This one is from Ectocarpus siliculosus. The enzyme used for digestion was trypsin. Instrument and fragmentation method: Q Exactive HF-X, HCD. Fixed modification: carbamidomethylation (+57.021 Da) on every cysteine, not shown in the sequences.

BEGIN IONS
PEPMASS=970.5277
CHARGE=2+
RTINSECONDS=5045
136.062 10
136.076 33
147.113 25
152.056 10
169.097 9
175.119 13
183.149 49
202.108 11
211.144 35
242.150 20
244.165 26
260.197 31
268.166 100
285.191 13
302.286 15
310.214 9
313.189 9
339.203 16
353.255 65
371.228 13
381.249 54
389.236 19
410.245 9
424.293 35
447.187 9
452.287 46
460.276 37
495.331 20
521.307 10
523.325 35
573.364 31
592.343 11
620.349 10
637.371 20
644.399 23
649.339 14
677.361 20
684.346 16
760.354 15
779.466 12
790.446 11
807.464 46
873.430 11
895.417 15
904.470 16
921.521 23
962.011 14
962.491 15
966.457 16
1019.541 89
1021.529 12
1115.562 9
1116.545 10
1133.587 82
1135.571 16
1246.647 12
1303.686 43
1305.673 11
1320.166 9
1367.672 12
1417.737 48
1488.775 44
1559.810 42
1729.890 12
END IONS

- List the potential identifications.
  #1 PLGLAANGINPDYALAELK	confident

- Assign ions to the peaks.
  {"imm. Y": 136.076, "y1": 147.113, "a2": 183.149, "b2": 211.144, "GLA internal": 242.150, "y2": 260.197, "b3": 268.166, "GLAA internal": 313.189, "a4": 353.255, "y3-H2O": 371.228, "b4": 381.249, "y3": 389.236, "a5": 424.293, "PDYA internal": 447.187, "b5": 452.287, "y4": 460.276, "a6": 495.331, "b6": 523.325, "y5": 573.364, "b7-NH3": 620.349, "b7": 637.371, "y6": 644.399, "b8-NH3": 677.361, "b9-NH3": 790.446, "b9": 807.464, "y8-H2O": 904.470, "b10": 921.521, "parent-NH3++": 962.011, "y9": 1019.541, "y10-H2O": 1115.562, "y10-NH3": 1116.545, "b12": 1133.587, "y11": 1246.647, "y12": 1303.686, "b14": 1367.672, "y13": 1417.737, "y14": 1488.775, "y15": 1559.810, "y17": 1729.890}

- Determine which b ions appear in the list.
  b2, b3, b4, b5, b6, b7, b9, b10, b12 and b14.

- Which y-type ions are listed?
  y1, y2, y3, y4, y5, y6, y9, y11, y12, y13, y14, y15 and y17.

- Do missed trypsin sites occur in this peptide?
  There are none.

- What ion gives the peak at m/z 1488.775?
  The ion y14 accounts for m/z 1488.775: the last 14 residues (ANGINPDYALAELK), charge 1+.